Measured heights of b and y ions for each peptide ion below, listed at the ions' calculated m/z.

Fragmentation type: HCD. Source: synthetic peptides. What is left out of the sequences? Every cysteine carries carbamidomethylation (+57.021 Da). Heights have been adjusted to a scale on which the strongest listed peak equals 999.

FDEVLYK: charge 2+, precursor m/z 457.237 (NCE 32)
147.113 390 y1
263.103 470 b2
310.176 999 y2
392.145 190 b3
423.260 480 y3
491.214 60 b4
522.329 270 y4
651.371 549 y5
766.398 989 y6

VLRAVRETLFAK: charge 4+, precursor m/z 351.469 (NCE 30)
147.113 490 y1
183.113 40 y3²⁺
213.160 20 b2
218.150 370 y2
275.508 10 b7³⁺
309.191 10 b8³⁺
348.237 60 b6²⁺
365.218 280 y3
369.261 20 b3
397.572 80 y10³⁺
412.759 190 b7²⁺
432.751 10 y7²⁺
435.266 999 y11³⁺
440.298 40 b4
463.283 529 b8²⁺
478.302 30 y4
482.285 10 y8²⁺
517.803 60 y9²⁺
519.825 150 b9²⁺
539.366 20 b5
579.350 480 y5
593.359 20 b10²⁺

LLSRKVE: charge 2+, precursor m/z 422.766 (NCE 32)
148.060 150 y1
227.175 60 b2
247.129 40 y2
309.682 30 y5²⁺
349.240 170 b6²⁺
366.224 200 y6²⁺
375.224 20 y3
470.309 20 b4
531.325 30 y4
598.404 180 b5
618.357 999 y5
697.472 50 b6
731.441 619 y6

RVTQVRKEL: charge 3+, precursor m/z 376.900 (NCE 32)
132.102 340 y1
256.177 370 b2
357.224 230 b3
370.730 390 b6²⁺
434.777 999 b7²⁺
499.299 330 b8²⁺
545.341 170 y4
584.352 170 b5
644.409 140 y5
873.515 60 y7

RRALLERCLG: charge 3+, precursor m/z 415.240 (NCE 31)
157.108 428 b2²⁺
192.627 143 b3²⁺
305.711 143 b5²⁺
370.232 428 b6²⁺
448.283 714 b7²⁺
505.255 428 y4
634.298 999 y5
747.382 714 y6
860.466 285 y7
931.503 285 y8

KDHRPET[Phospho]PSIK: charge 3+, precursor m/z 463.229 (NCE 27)
147.113 559 y1
244.129 250 b2
260.197 160 y2
269.148 50 b4²⁺
382.196 100 b6²⁺
426.199 60 y7²⁺
444.282 919 y4
504.250 80 y8²⁺
537.289 70 b4
564.745 110 b9²⁺
572.779 999 y9²⁺
621.287 210 b10²⁺
625.296 40 y5
630.293 629 y10²⁺
851.391 80 y7

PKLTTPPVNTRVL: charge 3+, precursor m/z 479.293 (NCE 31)
132.102 80 y1
226.155 70 b2
301.685 90 y5²⁺
319.697 200 b6²⁺
339.239 40 b3
368.224 140 b7²⁺
387.271 30 y3
399.745 160 y7²⁺
417.758 10 b8²⁺
448.272 649 y8²⁺
488.319 160 y4
541.334 140 b5
602.362 999 y5
603.354 300 b11²⁺
638.387 80 b6
701.430 310 y6
798.483 579 y7
834.508 10 b8
895.536 30 y8

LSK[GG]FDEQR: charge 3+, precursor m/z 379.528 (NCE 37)
175.119 420 y1
201.123 180 b2
303.178 569 y2
432.220 470 y3
443.261 40 b3
547.247 440 y4
694.315 999 y5

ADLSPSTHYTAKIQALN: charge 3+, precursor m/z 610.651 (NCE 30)
133.061 330 y1
187.071 380 b2
246.145 90 y2
300.155 210 b3
317.182 30 y3
387.187 190 b4
445.241 80 y4
579.817 80 y10²⁺
630.341 70 y11²⁺
673.857 60 y12²⁺
693.357 20 b13²⁺
722.383 999 y13²⁺
757.386 170 b14²⁺
765.899 669 y14²⁺
792.904 30 b15²⁺
822.441 270 y15²⁺
849.446 50 b16²⁺
858.504 120 y8
879.955 80 y16²⁺
1021.568 100 y9
1158.627 40 y10

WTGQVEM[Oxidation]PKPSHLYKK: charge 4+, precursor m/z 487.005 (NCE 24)
147.113 103 y1
288.134 310 b2
415.566 69 y10³⁺
438.271 69 y3
458.580 69 y11³⁺
491.603 172 y12³⁺
534.289 172 y13³⁺
549.327 172 y9²⁺
551.355 103 y4
553.296 999 y14³⁺
586.978 689 y15³⁺
600.303 241 b15³⁺
622.845 138 y10²⁺
687.366 344 y11²⁺
736.900 689 y12²⁺
800.929 69 y13²⁺
829.440 34 y14²⁺
872.499 34 y7

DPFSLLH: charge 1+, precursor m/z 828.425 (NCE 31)
156.077 999 y1
213.087 140 b2
269.161 679 y2
360.155 270 b3
382.245 170 y3
447.187 519 b4
469.277 280 y4
560.271 430 b5
616.345 90 y5
673.356 400 b6
713.398 679 y6